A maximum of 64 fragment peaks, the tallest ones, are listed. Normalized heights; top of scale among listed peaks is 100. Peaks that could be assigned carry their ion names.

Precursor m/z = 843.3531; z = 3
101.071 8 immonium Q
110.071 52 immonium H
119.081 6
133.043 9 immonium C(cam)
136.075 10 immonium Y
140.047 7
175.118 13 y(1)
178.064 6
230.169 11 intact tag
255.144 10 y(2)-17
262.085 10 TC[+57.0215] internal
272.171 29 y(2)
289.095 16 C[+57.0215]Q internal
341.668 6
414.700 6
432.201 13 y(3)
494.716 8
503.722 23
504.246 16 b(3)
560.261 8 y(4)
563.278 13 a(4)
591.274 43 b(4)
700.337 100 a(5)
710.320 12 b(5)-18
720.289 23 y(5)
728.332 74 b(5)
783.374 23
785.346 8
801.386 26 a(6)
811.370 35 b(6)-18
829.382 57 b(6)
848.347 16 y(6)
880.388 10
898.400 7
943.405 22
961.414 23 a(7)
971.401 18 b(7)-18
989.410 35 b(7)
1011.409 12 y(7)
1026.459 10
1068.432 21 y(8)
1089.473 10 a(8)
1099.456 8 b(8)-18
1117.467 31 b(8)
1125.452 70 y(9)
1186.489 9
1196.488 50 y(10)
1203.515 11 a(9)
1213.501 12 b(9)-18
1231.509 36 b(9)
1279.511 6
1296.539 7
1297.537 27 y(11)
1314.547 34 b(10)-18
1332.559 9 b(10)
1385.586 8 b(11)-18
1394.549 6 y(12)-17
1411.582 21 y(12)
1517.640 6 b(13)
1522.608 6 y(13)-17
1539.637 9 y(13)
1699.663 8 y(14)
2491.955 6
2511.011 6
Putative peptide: [+229.1629]-GGC[+57.0215]SHTC[+57.0215]QNTAGGYQC[+57.0215]QC[+57.0215]PR
Confidence: 99%
Chemical formula: C95[13C]4H155N34[15N]O35S4
Calculated monoisotopic mass: 2527.0412 Da
Precursor mass error: -1.5 ppm
Matched intensity: 86%
Backbone bonds with an ion: 17 of 19
Protein match: EGF-like domain-containing protein (NEMVEDRAFT_v1g95182, A7RVK3)
Position in protein: 139-158
Species: Nematostella vectensis
Order not fixed by the main ion series: G1-C3

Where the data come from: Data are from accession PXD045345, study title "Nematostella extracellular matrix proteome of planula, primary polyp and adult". In terms of species, the sample is from Nematostella vectensis. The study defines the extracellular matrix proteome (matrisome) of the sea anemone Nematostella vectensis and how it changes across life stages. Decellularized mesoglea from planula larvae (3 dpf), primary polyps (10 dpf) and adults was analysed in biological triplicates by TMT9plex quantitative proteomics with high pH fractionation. Sample conditions: material: decellularized mesoglea (extracellular matrix). The digesting enzyme was trypsin. Instrument = Q Exactive.